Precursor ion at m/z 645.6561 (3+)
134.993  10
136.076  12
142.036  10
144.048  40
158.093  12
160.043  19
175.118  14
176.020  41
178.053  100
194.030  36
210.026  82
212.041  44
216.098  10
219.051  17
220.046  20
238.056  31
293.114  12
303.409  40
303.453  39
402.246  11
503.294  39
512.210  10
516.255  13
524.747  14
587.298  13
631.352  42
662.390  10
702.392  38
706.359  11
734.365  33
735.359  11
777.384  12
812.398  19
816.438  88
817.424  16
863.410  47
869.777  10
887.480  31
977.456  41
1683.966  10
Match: MRVEAFENAANAQTNLR [99%]
Modified residues: none
Chemical formula: C80H131N27O27S
Precursor error: +1.9 ppm
Matched intensity: 39%
Protein match: Uncharacterized protein (Dvir\GJ21068, B4LN73)
Location: 468-484
Species: Drosophila virilis
Observed mass: 1933.946 Da
Stretches of unproven order: M1-E4, N15-L16
Assignments: y1 = 175.118, y3 = 402.246, y4 = 503.294, y5 = 631.352, y6 = 702.392, y7 = 816.438, y8 = 887.480, b4 = 516.255, b5 = 587.298, b6 = 734.365, b7 = 863.410, b8 = 977.456, b9++ = 524.747, y1-NH3 = 158.093

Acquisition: The sample derives from Drosophila virilis. The sample: treatment: FLAG pull-down of MSL2vir-FLAG; extract: anti-FLAG affinity purification, on-bead tryptic digest. Protease used: trypsin. Fragmentation: HCD; instrument: Q Exactive HF.